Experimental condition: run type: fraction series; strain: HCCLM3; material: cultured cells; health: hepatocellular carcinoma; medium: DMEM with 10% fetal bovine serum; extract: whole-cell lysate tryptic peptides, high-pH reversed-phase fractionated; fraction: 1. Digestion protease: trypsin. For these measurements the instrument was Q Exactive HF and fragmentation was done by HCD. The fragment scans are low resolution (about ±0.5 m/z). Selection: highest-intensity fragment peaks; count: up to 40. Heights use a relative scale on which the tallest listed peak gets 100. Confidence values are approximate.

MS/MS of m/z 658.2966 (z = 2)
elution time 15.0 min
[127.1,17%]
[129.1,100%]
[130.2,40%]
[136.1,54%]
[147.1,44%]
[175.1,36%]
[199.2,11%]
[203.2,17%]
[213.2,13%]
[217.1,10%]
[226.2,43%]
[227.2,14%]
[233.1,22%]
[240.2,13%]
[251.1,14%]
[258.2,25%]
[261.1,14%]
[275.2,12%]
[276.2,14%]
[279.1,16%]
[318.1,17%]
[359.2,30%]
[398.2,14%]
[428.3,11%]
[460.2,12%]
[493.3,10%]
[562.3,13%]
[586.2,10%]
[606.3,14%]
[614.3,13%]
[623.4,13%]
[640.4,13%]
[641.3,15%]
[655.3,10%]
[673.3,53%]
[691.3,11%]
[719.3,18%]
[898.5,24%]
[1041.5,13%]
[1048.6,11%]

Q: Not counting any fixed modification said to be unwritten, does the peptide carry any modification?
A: No.

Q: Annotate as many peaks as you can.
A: y1 = 147.1, y2 = 275.2, y4 = 460.2, b2 = 261.1, b5 = 614.3, b9 = 1041.5, y1-H2O = 129.1, y2-NH3 = 258.2, a2 = 233.1

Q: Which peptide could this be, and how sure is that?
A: MEESHLENAQK
Confidence: near certain

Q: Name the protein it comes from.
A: Formin-1 (FMN1, Q68DA7), residues 1316 to 1326.

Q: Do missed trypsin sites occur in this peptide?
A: None.

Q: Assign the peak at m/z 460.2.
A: That's y4 at m/z 460.2, in other words the last 4 residues (NAQK), charge 1+.